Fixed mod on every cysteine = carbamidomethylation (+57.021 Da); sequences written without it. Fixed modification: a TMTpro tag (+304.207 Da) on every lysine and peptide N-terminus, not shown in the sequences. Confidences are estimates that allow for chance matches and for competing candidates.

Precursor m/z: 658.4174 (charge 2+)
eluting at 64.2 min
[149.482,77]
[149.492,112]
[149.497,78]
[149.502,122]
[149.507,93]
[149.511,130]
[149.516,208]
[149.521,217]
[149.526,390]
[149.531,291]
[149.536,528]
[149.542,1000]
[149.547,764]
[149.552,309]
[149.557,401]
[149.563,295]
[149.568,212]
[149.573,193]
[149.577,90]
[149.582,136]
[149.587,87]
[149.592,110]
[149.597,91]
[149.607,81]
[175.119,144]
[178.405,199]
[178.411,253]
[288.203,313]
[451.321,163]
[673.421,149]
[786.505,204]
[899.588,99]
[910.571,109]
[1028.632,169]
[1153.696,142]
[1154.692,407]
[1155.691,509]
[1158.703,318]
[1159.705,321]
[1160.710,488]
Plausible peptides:
- TGPLLIELR (confidence 0.90)
Chemical formula: C54[13C]7H107N13[15N]2O16
Calculated monoisotopic mass: 1314.8196 Da
Precursor error: +0.5 ppm
Matched intensity: 12%
From protein: Calpain-7 (CAPN7, Q9Y6W3)
Protein positions: 724-732
Organism: Homo sapiens
Residues whose order the peaks leave open: G2-L4
Annotated peaks:
175.119: y1
288.203: y2
673.421: b4
786.505: b5
899.588: b6
910.571: y8
1028.632: b7

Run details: The sample material stems from Homo sapiens. Sample conditions: strain: HCT116; material: cell lysate; extract: soluble fraction after 48-58 °C heat gradient; multiplexed treatments: water control, O-acetyl-ADP-ribose, ADP-ribose, nicotinamide, NAD, AMP (1 mM each). Digestion protease: trypsin. The mass spectrometer used was Orbitrap Fusion Lumos, with HCD as the fragmentation method.